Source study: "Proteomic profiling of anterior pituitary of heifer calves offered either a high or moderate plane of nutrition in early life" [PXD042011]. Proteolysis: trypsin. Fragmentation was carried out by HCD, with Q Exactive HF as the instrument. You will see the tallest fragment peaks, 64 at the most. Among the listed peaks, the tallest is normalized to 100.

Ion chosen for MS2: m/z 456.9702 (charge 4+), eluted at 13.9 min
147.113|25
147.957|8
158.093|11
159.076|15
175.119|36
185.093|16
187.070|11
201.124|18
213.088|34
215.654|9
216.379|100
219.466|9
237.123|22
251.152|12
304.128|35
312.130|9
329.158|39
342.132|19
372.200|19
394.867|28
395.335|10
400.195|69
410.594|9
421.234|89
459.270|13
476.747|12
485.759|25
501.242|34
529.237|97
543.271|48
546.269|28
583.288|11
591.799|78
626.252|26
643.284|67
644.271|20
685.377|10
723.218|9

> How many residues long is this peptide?
Length: 16 residues.

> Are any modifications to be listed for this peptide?
No.

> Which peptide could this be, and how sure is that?
GRDAENPDEPREGINR (99%)

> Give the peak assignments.
b_5 at 529.237, y_7++ at 421.234, y_10++ at 591.799, b_4 at 400.195, b_6 at 643.284, y_9++ at 543.271, b_3 at 329.158, y_1 at 175.119, int(PD) at 213.088, a_5 at 501.242, y_10+++ at 394.867, b_6-NH3 at 626.252, y_8++ at 485.759, a_4 at 372.200, int(PDE) at 342.132, int(PD-CO) at 185.093, int(DA-CO) at 159.076, y_4 at 459.270, y_8-H2O++ at 476.747, int(DA) at 187.070, y_1-NH3 at 158.093, y_10-NH3++ at 583.288, b_3-NH3 at 312.130

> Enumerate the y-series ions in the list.
y1, y4, y7, y8, y9 and y10.